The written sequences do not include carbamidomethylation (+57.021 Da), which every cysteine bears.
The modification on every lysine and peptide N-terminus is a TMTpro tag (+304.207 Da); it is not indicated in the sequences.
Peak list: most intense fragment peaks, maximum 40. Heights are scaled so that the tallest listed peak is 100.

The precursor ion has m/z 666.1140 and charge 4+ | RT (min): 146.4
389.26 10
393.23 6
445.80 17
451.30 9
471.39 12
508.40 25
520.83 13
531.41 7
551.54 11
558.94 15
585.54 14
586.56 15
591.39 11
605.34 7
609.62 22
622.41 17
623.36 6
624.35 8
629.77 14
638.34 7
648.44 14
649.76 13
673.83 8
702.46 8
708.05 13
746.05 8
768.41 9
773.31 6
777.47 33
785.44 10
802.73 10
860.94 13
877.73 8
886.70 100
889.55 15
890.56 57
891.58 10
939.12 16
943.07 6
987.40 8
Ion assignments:
451.30: y1
508.40: y2
622.41: y3
785.44: y4
393.23: y4++
471.39: y6++
520.83: y7++
586.56: y8++
629.77: y9++
708.05: y11++
773.31: y12++
886.70: y14++
943.07: y15++
777.47: b4
890.56: b5
624.35: b8++
673.83: b9++
702.46: b10++
746.05: b11++
860.94: b13++
889.55: b14++
939.12: b15++
605.34: y3-NH3
768.41: y4-NH3
623.36: y3 isotope
891.58: b5 isotope
Candidate peptides:
1. DMIILPEMVGSMVGVYNGK (confidence 0.99)
PTMs: only the fixed ones | Formula: C106[13C]14H199N23[15N]4O33S3 | Theoretical neutral mass: 2660.4237 Da | Explained intensity: 73% | Bond coverage: 14 of 18 | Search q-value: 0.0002 | Taxon: Mus musculus

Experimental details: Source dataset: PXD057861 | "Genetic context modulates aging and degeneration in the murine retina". The sample is from Mus musculus. Sample details: material: retina; mixed conditions: nine mouse strains at 4, 12 and 18 months, both sexes, plus pooled carrier channel. Digestion enzyme: trypsin. MS2 spectra: CID, acquired on Orbitrap Eclipse. Low-resolution MS/MS; allow 0.5 m/z on fragment masses.